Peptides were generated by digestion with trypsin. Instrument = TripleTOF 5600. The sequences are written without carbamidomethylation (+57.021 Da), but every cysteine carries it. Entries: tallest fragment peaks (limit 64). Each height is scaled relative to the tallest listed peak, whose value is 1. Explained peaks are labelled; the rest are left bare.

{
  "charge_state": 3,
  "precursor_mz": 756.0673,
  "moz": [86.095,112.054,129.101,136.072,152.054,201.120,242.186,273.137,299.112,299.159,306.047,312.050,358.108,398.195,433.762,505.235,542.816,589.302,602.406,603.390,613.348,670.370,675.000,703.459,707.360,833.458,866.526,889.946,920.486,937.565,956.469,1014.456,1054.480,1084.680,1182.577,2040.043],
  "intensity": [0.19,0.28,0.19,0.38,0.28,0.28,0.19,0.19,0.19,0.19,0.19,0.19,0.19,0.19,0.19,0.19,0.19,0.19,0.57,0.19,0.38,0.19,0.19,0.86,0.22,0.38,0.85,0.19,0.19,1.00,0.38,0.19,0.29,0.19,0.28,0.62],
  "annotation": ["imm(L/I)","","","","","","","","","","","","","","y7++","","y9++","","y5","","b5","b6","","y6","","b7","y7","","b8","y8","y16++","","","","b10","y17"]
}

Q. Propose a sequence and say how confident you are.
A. {"LLKEEGYSFDFAYTSVLKR": "99%"}